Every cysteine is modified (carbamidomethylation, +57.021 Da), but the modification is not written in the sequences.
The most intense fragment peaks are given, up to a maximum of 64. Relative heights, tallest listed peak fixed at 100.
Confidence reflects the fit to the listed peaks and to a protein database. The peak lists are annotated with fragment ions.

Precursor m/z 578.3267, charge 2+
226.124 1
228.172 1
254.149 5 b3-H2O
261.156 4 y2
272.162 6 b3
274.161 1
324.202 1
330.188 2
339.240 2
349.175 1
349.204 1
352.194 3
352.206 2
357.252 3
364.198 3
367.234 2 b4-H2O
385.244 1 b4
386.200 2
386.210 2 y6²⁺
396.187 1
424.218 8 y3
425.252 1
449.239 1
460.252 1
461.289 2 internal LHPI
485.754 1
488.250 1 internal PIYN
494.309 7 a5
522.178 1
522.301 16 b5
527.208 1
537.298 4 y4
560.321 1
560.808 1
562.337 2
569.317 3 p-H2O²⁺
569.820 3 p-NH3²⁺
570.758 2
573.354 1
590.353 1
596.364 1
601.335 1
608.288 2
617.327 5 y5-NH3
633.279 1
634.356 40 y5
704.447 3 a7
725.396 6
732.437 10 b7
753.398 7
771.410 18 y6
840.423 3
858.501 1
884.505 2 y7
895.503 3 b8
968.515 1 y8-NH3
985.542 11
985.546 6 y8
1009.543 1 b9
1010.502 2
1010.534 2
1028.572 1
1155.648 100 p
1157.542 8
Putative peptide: GITLHPIYNK - near certain, 99%
Mods: none; Elemental formula: C54H86N14O14; Error: -5.1 ppm; Bond coverage: 8 of 9; Protein: Methylmalonyl-CoA mutase (Amuc_1984, B2UNS9); Residues: 49-58; Organism: Akkermansia muciniphila; Peptide ends: one end was not made by the enzyme

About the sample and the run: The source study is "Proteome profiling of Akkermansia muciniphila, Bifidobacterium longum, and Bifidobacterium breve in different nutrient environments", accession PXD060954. Origin (species): Akkermansia muciniphila ATCC BAA-835. Conditions of this sample: strain: ATCC BAA-835; treatment: monoculture; medium: BHI base medium; material: cell pellet; time: 24 h. The proteins had been digested by trypsin. Acquired on timsTOF Pro.